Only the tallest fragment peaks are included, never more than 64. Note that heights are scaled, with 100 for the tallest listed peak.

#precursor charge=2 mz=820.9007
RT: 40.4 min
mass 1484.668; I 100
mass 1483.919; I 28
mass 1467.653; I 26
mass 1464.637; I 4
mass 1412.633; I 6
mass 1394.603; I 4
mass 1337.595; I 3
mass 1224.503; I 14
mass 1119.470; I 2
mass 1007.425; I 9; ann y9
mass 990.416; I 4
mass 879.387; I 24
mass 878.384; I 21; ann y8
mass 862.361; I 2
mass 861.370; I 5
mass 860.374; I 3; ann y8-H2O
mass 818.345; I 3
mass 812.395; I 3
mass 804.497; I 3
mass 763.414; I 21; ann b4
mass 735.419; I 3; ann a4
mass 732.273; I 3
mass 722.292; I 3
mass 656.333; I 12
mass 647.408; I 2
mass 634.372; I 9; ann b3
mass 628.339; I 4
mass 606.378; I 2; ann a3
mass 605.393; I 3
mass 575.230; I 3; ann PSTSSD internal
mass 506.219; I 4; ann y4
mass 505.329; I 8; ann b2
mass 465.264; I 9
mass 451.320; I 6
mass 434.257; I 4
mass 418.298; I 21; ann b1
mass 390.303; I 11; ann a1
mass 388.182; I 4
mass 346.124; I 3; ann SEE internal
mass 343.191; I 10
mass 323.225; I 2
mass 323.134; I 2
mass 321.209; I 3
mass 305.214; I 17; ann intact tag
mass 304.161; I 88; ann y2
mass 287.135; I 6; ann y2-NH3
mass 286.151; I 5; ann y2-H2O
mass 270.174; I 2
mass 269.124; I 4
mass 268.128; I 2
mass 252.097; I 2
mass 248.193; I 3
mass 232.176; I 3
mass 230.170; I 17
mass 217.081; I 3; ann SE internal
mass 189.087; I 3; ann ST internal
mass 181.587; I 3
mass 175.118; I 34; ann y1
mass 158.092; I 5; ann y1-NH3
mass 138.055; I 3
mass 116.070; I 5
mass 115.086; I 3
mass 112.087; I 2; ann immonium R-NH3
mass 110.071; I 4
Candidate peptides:
1. [TMTpro]-ISEEPSTSSDER 0.99
Elemental formula: C60[13C]7H110N16[15N]2O29 | Mass error: +0.4 ppm | Share of listed intensity explained: 45% | Bonds covered: 7 of 11

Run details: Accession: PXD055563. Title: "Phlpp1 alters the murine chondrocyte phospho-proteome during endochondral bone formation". The biological material was derived from Mus musculus. Sample conditions: material: chondrocytes; extract: total protein (unenriched); fraction: 09. Enzyme used for proteolysis: trypsin. The spectra were recorded on Orbitrap Fusion Lumos.